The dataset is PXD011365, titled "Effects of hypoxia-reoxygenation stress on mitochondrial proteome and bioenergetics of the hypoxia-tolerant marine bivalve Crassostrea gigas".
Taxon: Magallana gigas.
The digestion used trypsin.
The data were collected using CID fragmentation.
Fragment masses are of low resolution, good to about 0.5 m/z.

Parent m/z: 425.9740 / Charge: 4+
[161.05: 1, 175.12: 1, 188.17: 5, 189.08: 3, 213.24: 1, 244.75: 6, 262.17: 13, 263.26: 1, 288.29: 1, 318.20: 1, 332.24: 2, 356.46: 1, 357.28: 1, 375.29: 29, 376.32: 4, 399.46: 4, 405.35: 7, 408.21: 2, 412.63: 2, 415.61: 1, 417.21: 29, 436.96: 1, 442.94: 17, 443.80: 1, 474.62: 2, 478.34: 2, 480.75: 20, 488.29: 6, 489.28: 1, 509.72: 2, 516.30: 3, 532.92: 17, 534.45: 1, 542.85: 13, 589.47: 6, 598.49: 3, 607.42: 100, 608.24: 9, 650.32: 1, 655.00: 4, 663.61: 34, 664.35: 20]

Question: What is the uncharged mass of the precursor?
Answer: Neutral mass: 1699.867 Da; formula: (m/z − 1.00728) × 4.

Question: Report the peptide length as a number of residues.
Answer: Residues: 14.

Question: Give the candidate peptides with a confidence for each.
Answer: LHFLHGYSEELLSR
Estimated confidence: 99%

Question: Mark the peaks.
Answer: 262.17 y2, 375.29 y3, 188.17 y3(2+), 488.29 y4, 244.75 y4(2+), 417.21 y7(2+), 542.85 b9(2+), 607.42 b10(2+), 663.61 b11(2+), 442.94 b11(3+), 480.75 b12(3+), 655.00 b11-H2O(2+), 376.32 y3 iso1, 489.28 y4 iso1

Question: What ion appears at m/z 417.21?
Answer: You are looking at y7(2+) at m/z 417.21, which corresponds to the last 7 residues (SEELLSR), charge 2+.

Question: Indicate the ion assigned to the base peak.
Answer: You are looking at b10(2+) at m/z 607.42, which corresponds to the first 10 residues (LHFLHGYSEE), charge 2+.

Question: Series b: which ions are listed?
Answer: b9, b10, b11 and b12.